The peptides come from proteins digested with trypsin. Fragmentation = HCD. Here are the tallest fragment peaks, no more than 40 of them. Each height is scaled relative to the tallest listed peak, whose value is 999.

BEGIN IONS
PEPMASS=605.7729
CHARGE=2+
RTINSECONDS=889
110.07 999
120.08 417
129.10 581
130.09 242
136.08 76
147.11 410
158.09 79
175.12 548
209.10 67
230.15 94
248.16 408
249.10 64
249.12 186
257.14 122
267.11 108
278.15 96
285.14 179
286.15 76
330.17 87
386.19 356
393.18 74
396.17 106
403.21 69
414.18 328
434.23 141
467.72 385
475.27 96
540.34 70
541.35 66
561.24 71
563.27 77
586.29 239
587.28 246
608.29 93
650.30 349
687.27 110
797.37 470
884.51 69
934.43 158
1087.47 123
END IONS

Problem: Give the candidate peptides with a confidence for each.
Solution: FEHFSEGETK
Estimated probability: 99%

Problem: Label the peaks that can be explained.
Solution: 110.07 [imm H]; 120.08 [imm F]; 129.10 [y1-H2O+]; 130.09 [y1-NH3+]; 147.11 [y1+]; 230.15 [y2-H2O+]; 248.16 [y2+]; 249.10 [internal-EH-H2O]; 249.12 [a2+]; 257.14 [internal-HF-CO]; 267.11 [internal-EH]; 285.14 [internal-HF]; 386.19 [a3+]; 396.17 [b3-H2O+]; 414.18 [b3+]; 434.23 [y4+]; 467.72 [y8++]; 561.24 [b4+]; 563.27 [y5+]; 650.30 [y6+]; 797.37 [y7+]; 934.43 [y8+]